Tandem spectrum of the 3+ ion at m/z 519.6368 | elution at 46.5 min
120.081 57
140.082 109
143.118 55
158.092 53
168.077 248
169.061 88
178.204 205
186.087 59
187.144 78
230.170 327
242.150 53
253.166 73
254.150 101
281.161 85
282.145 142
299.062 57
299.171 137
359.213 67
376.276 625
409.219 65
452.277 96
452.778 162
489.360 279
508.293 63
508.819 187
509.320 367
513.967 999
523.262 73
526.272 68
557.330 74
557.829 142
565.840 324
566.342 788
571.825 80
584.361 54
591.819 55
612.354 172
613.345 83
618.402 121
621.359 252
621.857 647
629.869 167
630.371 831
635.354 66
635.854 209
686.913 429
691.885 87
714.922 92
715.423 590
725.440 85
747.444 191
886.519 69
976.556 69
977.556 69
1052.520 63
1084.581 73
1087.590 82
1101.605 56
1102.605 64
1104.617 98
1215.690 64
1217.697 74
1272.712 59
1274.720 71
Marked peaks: 158.092 (a2); 168.077 (b2-H2O); 169.061 (b2-NH3); 186.087 (b2); 230.170 (tag ion); 281.161 (b3-H2O); 282.145 (b3-NH3); 299.171 (b3); 376.276 (y1); 409.219 (b4-H2O); 452.277 (y5++); 489.360 (y2); 508.819 (y6++); 523.262 (b5-H2O); 557.330 (y7-NH3++); 565.840 (y7++); 618.402 (y3); 621.359 (y8-NH3++); 629.869 (y8++); 714.922 (y10++); 747.444 (y4); 886.519 (y5-NH3)
Suggested sequence: QGLQNLREEIK(tmt)
How sure: secure
Mods: a TMT 6/10/11-plex tag on K11 | Mass error: +0.0 ppm | Intensity explained: 33% | Backbone bonds with an ion: 10 of 10 | Protein: Syntaxin-4 (Stx4, P70452) | Species: Mus musculus | Order taken from the database: none

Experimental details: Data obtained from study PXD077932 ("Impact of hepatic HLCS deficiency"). The biological material was derived from Mus musculus. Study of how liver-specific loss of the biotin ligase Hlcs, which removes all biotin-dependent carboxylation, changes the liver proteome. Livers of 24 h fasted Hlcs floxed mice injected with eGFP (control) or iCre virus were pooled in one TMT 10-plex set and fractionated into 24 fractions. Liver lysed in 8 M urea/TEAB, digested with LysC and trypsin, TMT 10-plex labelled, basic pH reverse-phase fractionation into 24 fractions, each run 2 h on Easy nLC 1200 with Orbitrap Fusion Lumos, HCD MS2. Recorded for this sample: run type: fraction series; material: liver; genotype: Hlcs floxed; time: 24 h fasted; tmt mix: eGFP-injected control and iCre-injected Hlcs liver knockout; fraction: 24. Protease: trypsin. The peptide ions were fragmented by HCD; the mass spectrometer was Orbitrap Fusion Lumos.